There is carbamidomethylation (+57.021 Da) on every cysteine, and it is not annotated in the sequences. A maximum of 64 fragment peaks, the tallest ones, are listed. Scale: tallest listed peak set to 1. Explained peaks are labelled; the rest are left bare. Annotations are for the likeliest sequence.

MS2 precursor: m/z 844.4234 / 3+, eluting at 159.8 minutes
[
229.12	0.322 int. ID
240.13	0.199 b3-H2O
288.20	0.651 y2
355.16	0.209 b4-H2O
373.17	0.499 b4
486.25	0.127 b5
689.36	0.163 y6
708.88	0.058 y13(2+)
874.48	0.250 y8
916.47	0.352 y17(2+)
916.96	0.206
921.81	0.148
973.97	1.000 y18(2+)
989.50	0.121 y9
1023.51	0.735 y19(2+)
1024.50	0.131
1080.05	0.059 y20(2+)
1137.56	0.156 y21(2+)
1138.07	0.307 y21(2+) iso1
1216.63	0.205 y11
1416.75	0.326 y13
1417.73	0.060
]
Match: GSIDLVDSDNVSLNLDGKGTQDLR (90%)
Mods: none | Molecular formula: C104H175N31O42 | Calculated monoisotopic mass: 2530.2511 Da | Bond coverage: 11 of 23 | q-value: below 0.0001 | Taxon: Pseudomonas putida | Measured neutral mass: 2530.248 Da | Residues the ladder does not order: G1-I3, S8-V11, S12-L13, N14-L15, G17-K18, G19-D22, L23-R24

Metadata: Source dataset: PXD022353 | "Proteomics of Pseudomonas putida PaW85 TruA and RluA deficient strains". This one is from Pseudomonas putida KT2440. The sample: strain: PaW85 (KT2440 isogenic); material: whole cells; genotype: wild type; medium: M9 glucose + casamino acids; time: mid-log phase. Cleavage enzyme: trypsin. Note that the instrument was LTQ Orbitrap XL.